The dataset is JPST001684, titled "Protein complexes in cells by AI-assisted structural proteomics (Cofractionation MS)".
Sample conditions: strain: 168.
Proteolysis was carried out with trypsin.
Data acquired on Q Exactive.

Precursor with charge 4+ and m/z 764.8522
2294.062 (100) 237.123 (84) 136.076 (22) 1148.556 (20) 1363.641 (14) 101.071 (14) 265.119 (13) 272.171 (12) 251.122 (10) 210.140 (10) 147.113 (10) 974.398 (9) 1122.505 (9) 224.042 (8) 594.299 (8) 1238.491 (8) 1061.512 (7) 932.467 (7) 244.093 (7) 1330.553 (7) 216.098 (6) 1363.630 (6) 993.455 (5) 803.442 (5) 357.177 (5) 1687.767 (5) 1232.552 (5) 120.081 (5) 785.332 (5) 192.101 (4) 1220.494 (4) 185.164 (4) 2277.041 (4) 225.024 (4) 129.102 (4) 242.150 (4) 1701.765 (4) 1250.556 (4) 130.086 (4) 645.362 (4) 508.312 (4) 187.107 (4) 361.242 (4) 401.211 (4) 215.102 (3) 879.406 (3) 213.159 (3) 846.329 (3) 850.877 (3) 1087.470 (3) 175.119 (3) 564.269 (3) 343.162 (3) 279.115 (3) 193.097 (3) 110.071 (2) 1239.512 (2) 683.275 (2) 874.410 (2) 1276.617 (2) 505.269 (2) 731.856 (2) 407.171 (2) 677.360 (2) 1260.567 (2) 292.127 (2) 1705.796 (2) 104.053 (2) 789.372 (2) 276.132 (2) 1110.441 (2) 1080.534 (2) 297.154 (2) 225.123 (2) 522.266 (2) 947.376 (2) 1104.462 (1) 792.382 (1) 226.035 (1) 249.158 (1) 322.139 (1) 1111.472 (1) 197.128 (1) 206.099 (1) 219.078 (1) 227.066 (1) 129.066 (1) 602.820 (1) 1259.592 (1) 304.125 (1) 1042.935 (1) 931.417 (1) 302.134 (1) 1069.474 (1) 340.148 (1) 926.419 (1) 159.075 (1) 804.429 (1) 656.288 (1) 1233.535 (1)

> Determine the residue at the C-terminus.
Lysine, K.

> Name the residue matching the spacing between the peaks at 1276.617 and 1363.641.
The spacing comes out at 87.024. That corresponds to serine (S), residue mass 87.032.

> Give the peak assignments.
a2 237.123
Y immonium 136.076
y10 1148.556
y12 1363.641
Q immonium 101.071
b2 265.119
y1 147.113
b11 1238.491
y9 1061.512
y8 932.467
int QD 244.093
int SQ 216.098
y7 803.442
int LQD 357.177
y15-H2O 1687.767
F immonium 120.081
b11-H2O 1220.494
y1-H2O 129.102
int QL 242.150
y1-NH3 130.086
y5 645.362
y4 508.312
int VS 187.107
y3 361.242
int DV 215.102
int QDV 343.162
H immonium 110.071
y11 1276.617
y13²⁺ 731.856
int YQ 292.127
y15 1705.796
y14²⁺ 789.372
b10 1110.441
y9-H2O²⁺ 522.266
b9 947.376
b3 322.139
y11-NH3 1259.592
b3-H2O 304.125
y25³⁺ 931.417
int DVS 302.134
int GT 159.075

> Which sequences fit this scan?
TYGTGTHNDYQLQDVSQSEEGTHFTIK (confidence 99%)

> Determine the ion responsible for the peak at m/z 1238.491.
The signal at m/z 1238.491 is annotated b11: the first 11 residues (TYGTGTHNDYQ), charge 1+.